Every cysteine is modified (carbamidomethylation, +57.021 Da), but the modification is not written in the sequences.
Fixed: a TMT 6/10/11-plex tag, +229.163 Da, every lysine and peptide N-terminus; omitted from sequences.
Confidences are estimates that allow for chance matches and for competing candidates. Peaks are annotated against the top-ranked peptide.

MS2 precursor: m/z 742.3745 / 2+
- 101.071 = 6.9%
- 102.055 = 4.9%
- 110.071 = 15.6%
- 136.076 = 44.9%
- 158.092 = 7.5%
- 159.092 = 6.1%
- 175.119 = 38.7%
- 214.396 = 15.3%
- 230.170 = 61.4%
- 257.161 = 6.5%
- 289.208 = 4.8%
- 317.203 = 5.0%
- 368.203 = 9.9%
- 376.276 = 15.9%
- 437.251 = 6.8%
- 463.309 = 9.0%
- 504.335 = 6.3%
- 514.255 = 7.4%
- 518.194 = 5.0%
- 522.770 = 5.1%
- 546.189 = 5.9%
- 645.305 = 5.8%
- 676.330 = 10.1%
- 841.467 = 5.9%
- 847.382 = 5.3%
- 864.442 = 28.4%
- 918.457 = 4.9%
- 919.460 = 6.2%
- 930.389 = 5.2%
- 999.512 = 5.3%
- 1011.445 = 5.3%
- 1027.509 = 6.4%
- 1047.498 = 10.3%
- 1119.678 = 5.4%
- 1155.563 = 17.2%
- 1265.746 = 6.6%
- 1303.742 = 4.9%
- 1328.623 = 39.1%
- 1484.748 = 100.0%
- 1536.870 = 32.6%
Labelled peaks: 230.170 = cleaved tag | 136.076 = imm. Y | 175.119 = y1 | 1047.498 = b7 | 676.330 = b4 | 158.092 = y1-17 | 101.071 = imm. Q | 437.251 = y3 | 257.161 = y2-17 | 317.203 = b1 | 918.457 = b6 | 102.055 = imm. E | 289.208 = a1
Proposed sequence: SQCALEEYVR (prob. 0.99)
Modified residues: only the fixed ones
Elemental formula: C60[13C]4H103N16[15N]O21S
Calculated mass: 1482.7340 Da
Cleavages seen: 5 of 9
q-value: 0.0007
Precursor neutral mass: 1482.734 Da
Stretches of unproven order: Q2-A4, L5-E6, Y8-V9

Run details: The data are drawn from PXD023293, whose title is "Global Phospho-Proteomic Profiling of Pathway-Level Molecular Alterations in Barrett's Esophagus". Biological source: Homo sapiens. The sample: material: esophageal biopsy; multiplexed: Barrett's esophagus, paired adjacent normal and non-Barrett's control biopsies. Proteolysis was carried out with trypsin. Data acquired on Q Exactive HF-X. Fragments with a clear isotope pattern were recalculated as singly charged ions.